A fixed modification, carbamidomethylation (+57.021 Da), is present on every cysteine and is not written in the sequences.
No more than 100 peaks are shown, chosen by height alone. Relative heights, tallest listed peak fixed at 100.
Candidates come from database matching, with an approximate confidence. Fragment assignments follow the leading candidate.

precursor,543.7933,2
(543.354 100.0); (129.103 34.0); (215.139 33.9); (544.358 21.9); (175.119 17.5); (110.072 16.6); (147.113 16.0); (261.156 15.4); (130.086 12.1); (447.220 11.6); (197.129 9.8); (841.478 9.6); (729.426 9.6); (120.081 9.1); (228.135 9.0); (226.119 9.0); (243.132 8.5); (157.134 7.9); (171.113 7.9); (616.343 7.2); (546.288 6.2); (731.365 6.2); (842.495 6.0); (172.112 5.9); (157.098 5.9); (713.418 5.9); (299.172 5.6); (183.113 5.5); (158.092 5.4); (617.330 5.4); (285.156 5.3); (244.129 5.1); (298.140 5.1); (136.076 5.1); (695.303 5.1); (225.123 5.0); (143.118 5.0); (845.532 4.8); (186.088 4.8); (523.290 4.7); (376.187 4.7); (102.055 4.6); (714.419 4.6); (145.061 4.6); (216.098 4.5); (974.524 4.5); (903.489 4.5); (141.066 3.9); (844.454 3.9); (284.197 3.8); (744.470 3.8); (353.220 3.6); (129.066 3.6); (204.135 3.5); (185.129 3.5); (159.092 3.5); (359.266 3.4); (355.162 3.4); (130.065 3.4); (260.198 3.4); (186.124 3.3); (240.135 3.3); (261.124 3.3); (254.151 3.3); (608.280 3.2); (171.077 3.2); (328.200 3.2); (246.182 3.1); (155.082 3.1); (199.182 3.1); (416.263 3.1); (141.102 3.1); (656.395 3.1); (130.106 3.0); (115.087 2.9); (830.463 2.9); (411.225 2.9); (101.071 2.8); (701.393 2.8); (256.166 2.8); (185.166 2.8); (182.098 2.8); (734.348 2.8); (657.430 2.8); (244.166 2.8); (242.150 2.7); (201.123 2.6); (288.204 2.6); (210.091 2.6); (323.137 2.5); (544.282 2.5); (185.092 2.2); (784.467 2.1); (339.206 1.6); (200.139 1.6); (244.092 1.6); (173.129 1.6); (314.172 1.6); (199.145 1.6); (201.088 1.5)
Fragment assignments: {"147.113": "y1 +K", "261.156": "y2 +N", "376.187": "y3 +D", "447.220": "y4 +A", "546.288": "y5 +V", "617.330": "y6 +A", "731.365": "y7 +N", "844.454": "y8 +L", "243.132": "b2 +EL", "129.103": "y1-H2O", "130.086": "y1-NH3", "244.129": "y2-NH3", "225.123": "b2-H2O", "523.290": "b5-H2O", "102.055": "a1", "215.139": "a2", "242.150": "int AVA", "285.156": "int NAV", "299.172": "int LNA", "130.106": "y1-H2O+i"}
Top hit: ELLNAVADNK (99%)
Modified residues: none | Calculated mass: 1085.5717 Da | Precursor error: +0.3 ppm | Matched intensity: 29% | Bond coverage: 8 of 9 | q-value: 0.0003 | Source protein: DsDNA-binding protein PDCD5 (NCU02156, Q7SER0) | Residues: 107-116 | Measured neutral mass: 1085.572 Da

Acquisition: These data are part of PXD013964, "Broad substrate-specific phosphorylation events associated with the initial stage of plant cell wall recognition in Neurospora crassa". Sample from Neurospora crassa. Recorded for this sample: strain: FGSC 2489; genotype: wild type; medium: Vogel's salts, pre-grown on 2% sucrose; treatment: D-galacturonic acid + L-rhamnose; dose: 1 mM each; time: 2 minute. Proteolytic enzyme: trypsin. The mass spectrometer was Q Exactive.